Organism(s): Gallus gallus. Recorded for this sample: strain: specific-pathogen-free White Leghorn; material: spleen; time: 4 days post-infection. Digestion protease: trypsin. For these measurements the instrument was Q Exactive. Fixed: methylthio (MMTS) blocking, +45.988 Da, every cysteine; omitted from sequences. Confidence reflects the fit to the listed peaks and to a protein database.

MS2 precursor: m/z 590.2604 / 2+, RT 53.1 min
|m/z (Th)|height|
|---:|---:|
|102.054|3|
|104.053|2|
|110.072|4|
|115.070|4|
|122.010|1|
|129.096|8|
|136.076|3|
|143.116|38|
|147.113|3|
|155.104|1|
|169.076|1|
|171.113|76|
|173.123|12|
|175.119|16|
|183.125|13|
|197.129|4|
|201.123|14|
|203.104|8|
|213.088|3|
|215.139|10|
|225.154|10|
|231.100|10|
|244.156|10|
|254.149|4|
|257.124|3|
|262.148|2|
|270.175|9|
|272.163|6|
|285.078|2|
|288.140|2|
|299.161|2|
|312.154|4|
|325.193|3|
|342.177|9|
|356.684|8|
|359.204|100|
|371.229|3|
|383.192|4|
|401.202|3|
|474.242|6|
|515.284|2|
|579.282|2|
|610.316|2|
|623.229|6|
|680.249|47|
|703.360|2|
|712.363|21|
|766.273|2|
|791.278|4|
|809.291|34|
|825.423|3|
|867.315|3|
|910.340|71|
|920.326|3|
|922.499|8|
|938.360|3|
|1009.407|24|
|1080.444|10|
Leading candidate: VAVTEGCDPSR
Posterior probability: 99%
Precursor mass error: +0.2 ppm
Share of listed intensity explained: 71%
Residues whose order the peaks leave open: C7-D8
Fragment annotation: 359.20 -> y3, 171.11 -> b2, 910.34 -> y8, 680.25 -> y6, 143.12 -> a2, 809.29 -> y7, 1009.41 -> y9, 175.12 -> y1, 201.12 -> int(VT), 1080.44 -> y10, 231.10 -> int(TE), 342.18 -> y3-17, 203.10 -> int(TE-28), 623.23 -> y5, 791.28 -> y7-18, 102.05 -> imm E, 371.23 -> b4, 401.20 -> int(AVTE), 213.09 -> int(DP), 262.15 -> y2